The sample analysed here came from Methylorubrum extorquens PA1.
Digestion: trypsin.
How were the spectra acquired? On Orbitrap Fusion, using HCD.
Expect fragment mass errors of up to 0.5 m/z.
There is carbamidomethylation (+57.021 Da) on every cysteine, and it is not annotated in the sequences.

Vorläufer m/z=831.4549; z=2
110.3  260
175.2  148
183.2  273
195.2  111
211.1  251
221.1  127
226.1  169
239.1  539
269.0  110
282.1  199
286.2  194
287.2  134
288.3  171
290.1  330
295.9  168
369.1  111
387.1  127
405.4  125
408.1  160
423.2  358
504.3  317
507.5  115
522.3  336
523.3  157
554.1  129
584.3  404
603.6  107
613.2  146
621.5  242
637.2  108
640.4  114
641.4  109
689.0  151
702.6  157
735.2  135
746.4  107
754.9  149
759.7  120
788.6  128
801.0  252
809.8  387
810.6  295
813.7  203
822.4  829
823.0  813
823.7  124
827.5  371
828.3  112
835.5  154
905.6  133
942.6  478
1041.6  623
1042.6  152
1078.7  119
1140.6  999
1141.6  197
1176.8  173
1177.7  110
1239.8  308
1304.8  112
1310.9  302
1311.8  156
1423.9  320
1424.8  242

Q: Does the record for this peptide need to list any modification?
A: No, nothing to report.

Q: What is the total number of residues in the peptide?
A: The peptide is 16 residues long.

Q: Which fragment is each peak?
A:
175.2 y1
584.3 y6
827.5 y8
942.6 y9
1041.6 y10
1140.6 y11
1239.8 y12
1310.9 y13
1423.9 y14
239.1 b2
423.2 b4
522.3 b5
621.5 b6
835.5 b8
1078.7 b10
221.1 b2-H2O
504.3 b5-H2O
702.6 b7-H2O
211.1 a2
405.4 b4-H2O or y8-H2O++
822.4 precursor-H2O++
523.3 b5 M+1
828.3 y8 M+1
1042.6 y10 M+1
1141.6 y11 M+1
1311.8 y13 M+1
1424.8 y14 M+1

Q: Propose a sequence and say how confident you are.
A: HTLAVVVDNEPGALAR (prob. 0.99)

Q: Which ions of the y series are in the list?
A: y1, y6, y8, y9, y10, y11, y12, y13 and y14.

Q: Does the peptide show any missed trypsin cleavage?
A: It has none.